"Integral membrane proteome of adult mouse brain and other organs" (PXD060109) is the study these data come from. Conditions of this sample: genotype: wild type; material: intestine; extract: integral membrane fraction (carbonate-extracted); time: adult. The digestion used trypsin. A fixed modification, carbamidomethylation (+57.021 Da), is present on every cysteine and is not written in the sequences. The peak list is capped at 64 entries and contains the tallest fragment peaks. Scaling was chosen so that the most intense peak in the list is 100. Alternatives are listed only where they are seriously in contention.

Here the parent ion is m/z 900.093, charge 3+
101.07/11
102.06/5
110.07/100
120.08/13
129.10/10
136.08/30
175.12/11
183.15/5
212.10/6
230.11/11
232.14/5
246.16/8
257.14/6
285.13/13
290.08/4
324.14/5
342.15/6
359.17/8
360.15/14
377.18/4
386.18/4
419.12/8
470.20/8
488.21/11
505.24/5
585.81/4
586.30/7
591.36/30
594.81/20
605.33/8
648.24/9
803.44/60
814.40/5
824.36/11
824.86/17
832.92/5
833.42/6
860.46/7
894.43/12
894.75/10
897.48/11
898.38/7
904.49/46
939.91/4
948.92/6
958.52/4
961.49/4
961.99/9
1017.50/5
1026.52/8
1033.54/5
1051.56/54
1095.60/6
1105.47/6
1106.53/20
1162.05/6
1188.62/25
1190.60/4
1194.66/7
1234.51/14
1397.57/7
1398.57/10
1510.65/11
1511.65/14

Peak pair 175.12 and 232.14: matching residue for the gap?
The distance between the peaks is 57.02, which fits the residue mass of glycine (G), 57.02.

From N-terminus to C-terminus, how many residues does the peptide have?
22 residues.

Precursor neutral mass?
Neutral mass: 2697.257 Da; formula: (m/z − 1.00728) × 3.

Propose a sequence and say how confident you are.
(-17.03)-QFTQCEEKAEYIHFTPDFVLGR
Est. probability: 0.99

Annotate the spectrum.
y1 at 175.12; y2 at 232.14; y5 at 591.36; y7 at 803.44; y8 at 904.49; y9 at 1051.56; y10 at 1188.62; y10^2 at 594.81; y14^2 at 832.92; y16^2 at 961.49; b3 at 360.15; b4 at 488.21; b5 at 648.24; b9 at 1105.47; b10 at 1234.51; b11 at 1397.57; b12 at 1510.65; b13^2 at 824.36; y9-H2O at 1033.54; y10-H2O^2 at 585.81; y10-NH3^2 at 586.30; y17-NH3^2 at 1017.50; b3-H2O at 342.15; b4-H2O at 470.20; b15-NH3^2 at 939.91; int(TQ-H2O) at 212.10; int(TQ) at 230.11; int(HF-CO) at 257.14; int(HF) at 285.13; int(CE) at 290.08; int(FTQ-H2O) at 359.17; int(FTQ) at 377.18; int(HFT) at 386.18; int(CEE) at 419.12; imm(Q) at 101.07; imm(E) at 102.06; imm(H) at 110.07; imm(F) at 120.08; imm(Y) at 136.08; b13^2 iso1 at 824.86; y14^2 iso1 at 833.42; y16^2 iso1 at 961.99; b11 iso1 at 1398.57; b12 iso1 at 1511.65

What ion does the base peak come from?
The peak at m/z 110.07 is the ion imm(H), which here means the immonium ion of histidine.

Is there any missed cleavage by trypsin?
1: after K8.